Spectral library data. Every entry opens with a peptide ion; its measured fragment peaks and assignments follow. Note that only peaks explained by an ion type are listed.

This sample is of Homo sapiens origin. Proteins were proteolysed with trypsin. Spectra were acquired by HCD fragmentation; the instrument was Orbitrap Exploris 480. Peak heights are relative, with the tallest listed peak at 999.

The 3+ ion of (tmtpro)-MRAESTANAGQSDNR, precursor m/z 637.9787
112.087  188 immonium R-NH3
158.093  104 y1-NH3
175.119  537 y1
186.088  114 int(AN)
272.135  306 y2-NH3
289.162  999 y2
583.302  102 b8++
646.367  85 b3-NH3
676.300  174 y6
861.383  81 y8
932.418  69 y9
1120.498  104 y11
1320.586  72 y13
Confidence: 99%

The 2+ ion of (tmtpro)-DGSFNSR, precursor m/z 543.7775
112.087  103 immonium R-NH3
120.081  131 immonium F
145.061  30 int(GS)
157.109  23 y1-H2O
158.093  152 y1-NH3
175.119  333 y1
202.082  21 int(NS)
245.124  58 y2-NH3
262.151  25 y2
305.215  140 whole tag
359.168  70 y3-NH3
376.194  36 y3
392.246  72 a1
449.268  27 a2
505.251  29 y4-H2O
506.235  96 y4-NH3
523.262  999 y4
564.294  163 b3
592.284  91 y5-H2O
711.365  27 b4
825.407  23 b5
Confidence: 90%

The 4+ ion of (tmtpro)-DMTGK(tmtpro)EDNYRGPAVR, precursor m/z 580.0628
112.087  138 immonium R-NH3
136.076  165 immonium Y
157.109  55 y1-H2O
158.092  138 y1-NH3
175.119  999 y1
257.161  56 y2-NH3
305.214  165 whole tag
420.241  277 b1
442.277  176 y4
458.243  91 y8-NH3++
466.756  429 y8++
482.271  63 y5-NH3
499.298  501 y5
524.269  74 y9++
551.282  94 b2
571.329  58 b5++
633.333  92 y14+++
638.374  127 y6-NH3
652.329  57 b3
693.366  51 b7++
709.351  49 b4
801.436  106 y7-NH3
915.479  155 y8-NH3
932.505  151 y8
1030.506  119 y9-NH3
1159.549  94 y10-NH3
Confidence: 99%

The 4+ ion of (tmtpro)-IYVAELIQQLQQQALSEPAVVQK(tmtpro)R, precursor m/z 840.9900
136.076  184 immonium Y
175.119  228 y1
268.166  147 int(PAV)
305.215  317 whole tag
390.304  110 a1
418.299  363 b1
551.356  186 y7++
551.858  229 y7++ iso1
581.362  339 b2
680.431  397 b3
715.938  153 y10++
751.465  569 b4
815.484  180 y12++
880.510  999 b5
993.594  416 b6
1101.706  375 y7
1106.683  135 b7
Confidence: 99%